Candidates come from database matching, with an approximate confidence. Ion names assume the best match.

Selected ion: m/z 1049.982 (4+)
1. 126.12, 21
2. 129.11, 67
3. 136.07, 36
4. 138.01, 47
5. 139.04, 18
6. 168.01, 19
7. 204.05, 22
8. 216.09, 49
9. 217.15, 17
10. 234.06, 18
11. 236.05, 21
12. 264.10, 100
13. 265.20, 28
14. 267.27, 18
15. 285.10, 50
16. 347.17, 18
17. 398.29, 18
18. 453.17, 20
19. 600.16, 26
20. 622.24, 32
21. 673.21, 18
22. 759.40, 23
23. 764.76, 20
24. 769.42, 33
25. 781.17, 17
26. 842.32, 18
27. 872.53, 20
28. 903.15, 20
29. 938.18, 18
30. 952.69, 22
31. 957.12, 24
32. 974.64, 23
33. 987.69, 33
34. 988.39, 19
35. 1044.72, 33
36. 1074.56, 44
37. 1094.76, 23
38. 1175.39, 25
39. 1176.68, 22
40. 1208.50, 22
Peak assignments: no ion series assigned
Sequence: unassigned
Measured neutral mass: 4195.899 Da

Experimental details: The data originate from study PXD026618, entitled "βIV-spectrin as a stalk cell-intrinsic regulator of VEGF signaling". Species sampled: Mus musculus. Sample details: material: endothelial cells; extract: phosphopeptide enrichment, Fe-NTA. MS used: Orbitrap Fusion Lumos. Fragment masses are of low resolution, good to about 0.5 m/z.